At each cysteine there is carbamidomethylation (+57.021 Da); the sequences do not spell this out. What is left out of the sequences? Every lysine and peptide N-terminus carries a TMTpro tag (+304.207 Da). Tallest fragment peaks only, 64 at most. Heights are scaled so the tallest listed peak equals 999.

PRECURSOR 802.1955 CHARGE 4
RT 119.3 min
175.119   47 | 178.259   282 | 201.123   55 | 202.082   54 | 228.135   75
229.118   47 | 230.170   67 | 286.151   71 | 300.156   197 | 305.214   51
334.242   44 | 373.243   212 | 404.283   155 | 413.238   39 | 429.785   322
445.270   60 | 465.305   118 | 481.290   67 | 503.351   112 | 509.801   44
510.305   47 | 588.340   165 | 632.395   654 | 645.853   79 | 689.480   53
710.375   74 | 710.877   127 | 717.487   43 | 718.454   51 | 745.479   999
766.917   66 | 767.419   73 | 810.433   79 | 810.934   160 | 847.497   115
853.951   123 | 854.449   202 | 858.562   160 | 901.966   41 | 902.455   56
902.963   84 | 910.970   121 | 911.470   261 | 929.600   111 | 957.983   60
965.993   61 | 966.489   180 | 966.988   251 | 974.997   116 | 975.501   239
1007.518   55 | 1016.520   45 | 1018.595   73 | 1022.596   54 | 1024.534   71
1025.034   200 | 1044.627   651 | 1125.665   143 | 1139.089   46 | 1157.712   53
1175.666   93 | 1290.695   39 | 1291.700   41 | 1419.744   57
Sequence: VVELLADIVQNSSLEDSQ(-nh3)IEKER 0.60
What each peak is:
745.479 b4
632.395 b3
1044.627 b7
911.470 y13++
966.988 y14-NH3++
975.501 y14++
854.449 y12++
1025.034 y15++
300.156 internal LAD
966.489 y14-H2O++
810.934 y11++
858.562 b5
404.283 b1
710.877 y9++
847.497 y4-H2O
503.351 b2
929.600 b6
902.963 y13-NH3++
228.135 internal VQ
767.419 y10++
286.151 y2-H2O
481.290 y5-NH3++
902.455 y13-H2O++
201.123 internal SL
202.082 internal NS
1157.712 b8
305.214 tag ion
718.454 y3-H2O
175.119 y1
229.118 internal VE
1139.089 y17++
1016.520 y15-NH3++
717.487 a4
1291.700 y8
413.238 internal LLAD

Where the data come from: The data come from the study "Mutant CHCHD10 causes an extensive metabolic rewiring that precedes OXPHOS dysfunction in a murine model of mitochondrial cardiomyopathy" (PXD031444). Biological source: Mus musculus. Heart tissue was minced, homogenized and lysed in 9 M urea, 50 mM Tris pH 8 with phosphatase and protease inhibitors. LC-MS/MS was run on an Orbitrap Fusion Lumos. Sample conditions: material: heart. The digestion used trypsin. MS/MS on Orbitrap Fusion Lumos, fragmentation by HCD.